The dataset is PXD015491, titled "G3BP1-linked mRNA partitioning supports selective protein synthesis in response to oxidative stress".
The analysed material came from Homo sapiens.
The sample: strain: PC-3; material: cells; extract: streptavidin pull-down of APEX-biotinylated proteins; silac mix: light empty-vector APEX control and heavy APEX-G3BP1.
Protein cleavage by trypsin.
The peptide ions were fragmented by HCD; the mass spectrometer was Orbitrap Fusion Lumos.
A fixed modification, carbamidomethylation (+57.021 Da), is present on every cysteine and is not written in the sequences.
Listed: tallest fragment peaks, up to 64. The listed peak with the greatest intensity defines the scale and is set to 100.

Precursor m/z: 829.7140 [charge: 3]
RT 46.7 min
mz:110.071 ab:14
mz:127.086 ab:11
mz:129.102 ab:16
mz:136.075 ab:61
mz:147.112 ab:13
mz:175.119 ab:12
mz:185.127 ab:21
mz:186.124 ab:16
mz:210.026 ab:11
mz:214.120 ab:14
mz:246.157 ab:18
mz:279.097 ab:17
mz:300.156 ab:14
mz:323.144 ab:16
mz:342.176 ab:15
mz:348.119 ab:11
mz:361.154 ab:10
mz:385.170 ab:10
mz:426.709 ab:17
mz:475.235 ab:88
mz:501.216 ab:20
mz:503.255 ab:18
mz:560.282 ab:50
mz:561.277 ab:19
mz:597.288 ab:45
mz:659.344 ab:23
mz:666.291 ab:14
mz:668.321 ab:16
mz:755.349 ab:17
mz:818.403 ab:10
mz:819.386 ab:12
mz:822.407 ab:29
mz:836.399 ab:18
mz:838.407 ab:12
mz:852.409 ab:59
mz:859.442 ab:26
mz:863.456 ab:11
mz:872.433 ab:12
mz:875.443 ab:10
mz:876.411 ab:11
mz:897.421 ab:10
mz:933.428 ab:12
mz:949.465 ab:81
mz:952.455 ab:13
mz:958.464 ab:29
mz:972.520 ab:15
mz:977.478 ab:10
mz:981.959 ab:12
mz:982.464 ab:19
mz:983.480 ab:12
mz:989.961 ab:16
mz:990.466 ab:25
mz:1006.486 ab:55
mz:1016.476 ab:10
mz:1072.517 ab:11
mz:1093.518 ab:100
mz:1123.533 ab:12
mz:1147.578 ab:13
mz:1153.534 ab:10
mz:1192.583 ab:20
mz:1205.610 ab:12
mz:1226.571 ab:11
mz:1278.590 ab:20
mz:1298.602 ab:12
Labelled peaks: y11+ = 1093.518, y9++ = 475.235, y9+ = 949.465, y8+ = 852.409, y10+ = 1006.486, y5+ = 597.288, y1+ = 185.127, y12+ = 1192.583, b5-H2O+ = 501.216, b8+ = 836.399, y8++ = 426.709, y7+ = 755.349, a2+ = 186.124, y6+ = 668.321, b6+ = 666.291, y2+ = 300.156, b2+ = 214.120, b3+ = 361.154
Interpretation: NVM[Oxidation]SAFGLTDDQVSGPPSAPAEDR[Label:13C(6)15N(4)] - 99%
Modified residues: oxidation on M3 and a heavy SILAC label on R24 | Calculated monoisotopic mass: 2486.1259 Da | Precursor error: -2.3 ppm | Share of listed intensity explained: 45% | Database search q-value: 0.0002 | Taxon: Homo sapiens | Observed mass: 2486.120 Da